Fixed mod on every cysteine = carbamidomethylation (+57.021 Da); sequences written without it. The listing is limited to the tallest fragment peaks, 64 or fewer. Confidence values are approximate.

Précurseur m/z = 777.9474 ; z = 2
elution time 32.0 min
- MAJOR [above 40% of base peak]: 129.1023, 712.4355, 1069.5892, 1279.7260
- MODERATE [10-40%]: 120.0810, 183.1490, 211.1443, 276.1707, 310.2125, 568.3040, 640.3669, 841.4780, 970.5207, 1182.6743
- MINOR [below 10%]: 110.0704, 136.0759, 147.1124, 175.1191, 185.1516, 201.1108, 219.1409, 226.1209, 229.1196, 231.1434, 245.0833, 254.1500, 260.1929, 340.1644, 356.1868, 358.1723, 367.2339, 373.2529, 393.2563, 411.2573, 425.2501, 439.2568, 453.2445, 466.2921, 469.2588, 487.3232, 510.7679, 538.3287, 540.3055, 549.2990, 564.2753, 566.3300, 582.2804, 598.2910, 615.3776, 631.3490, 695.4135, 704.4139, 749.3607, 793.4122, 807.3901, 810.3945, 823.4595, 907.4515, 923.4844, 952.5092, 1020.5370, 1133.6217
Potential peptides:
#1 FKPLVEEPQNLIK | 99%
Mods: none
Monoisotopic mass: 1553.8817 Da
Precursor mass error: -1.0 ppm
Share of listed intensity explained: 84%
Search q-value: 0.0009
From protein: Albumin (ALB, P02768)
Protein's organism: Homo sapiens
Residues the ladder does not order: N10-I12
Fragment annotation: 120.0810 (immonium F); 129.1023 (y1-H2O); 147.1124 (y1); 183.1490 (internal-PL-CO); 211.1443 (internal-PL); 226.1209 (internal-PQ); 229.1196 (internal-VE); 276.1707 (b2); 310.2125 (internal-PLV); 340.1644 (internal-PQN); 439.2568 (internal-PLVE); 453.2445 (internal-PQNL); 487.3232 (y4); 566.3300 (internal-PQNLI); 615.3776 (y5); 640.3669 (y11++); 695.4135 (y6-NH3); 704.4139 (y12++); 712.4355 (y6); 823.4595 (y7-H2O); 841.4780 (y7); 923.4844 (b8-NH3); 952.5092 (y8-H2O); 970.5207 (y8); 1069.5892 (y9); 1182.6743 (y10); 1279.7260 (y11)

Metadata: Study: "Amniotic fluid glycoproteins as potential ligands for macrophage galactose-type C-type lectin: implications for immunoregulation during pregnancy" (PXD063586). The sample under study is from Homo sapiens. Conditions of this sample: material: amniotic fluid. Digestion protease: trypsin. Data were collected on Orbitrap Exploris 480.